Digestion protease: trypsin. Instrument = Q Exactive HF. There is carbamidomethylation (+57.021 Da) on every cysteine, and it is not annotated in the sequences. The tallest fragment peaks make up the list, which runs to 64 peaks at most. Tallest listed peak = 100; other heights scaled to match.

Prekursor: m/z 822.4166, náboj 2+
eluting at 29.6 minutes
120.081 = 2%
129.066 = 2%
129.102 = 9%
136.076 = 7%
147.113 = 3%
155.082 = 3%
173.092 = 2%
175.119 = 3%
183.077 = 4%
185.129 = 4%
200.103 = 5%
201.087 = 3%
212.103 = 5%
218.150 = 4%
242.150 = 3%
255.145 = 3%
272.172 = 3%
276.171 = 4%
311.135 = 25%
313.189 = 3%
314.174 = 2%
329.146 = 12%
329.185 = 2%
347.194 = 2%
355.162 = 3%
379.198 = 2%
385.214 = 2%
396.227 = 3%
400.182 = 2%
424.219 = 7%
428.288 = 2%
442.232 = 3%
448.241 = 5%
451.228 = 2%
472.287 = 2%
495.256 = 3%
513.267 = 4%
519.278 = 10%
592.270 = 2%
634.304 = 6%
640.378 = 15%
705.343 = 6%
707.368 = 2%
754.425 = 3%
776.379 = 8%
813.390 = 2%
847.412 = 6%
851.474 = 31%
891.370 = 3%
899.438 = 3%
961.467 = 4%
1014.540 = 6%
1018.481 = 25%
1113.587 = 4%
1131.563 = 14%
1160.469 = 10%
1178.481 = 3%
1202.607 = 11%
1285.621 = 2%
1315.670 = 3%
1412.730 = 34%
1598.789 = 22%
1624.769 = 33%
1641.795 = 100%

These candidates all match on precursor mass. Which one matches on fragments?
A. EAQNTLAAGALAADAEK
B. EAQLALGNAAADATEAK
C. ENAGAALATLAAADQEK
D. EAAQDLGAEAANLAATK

The answer is B.

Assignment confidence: high, 99%
Peaks accounted for: 129.102 y1-H2O, 147.113 y1, 173.092 a2, 183.077 b2-H2O, 201.087 b2, 218.150 y2, 242.150 int ALG, 311.135 b3-H2O, 313.189 int AQL, 329.146 b3, 329.185 y3-H2O, 347.194 y3, 442.232 b4, 448.241 y4, 495.256 b5-H2O, 513.267 b5, 519.278 y5, 634.304 y6, 705.343 y7, 776.379 y8, 847.412 y9, 961.467 y10, 1018.481 y11, 1131.563 y12, 1202.607 y13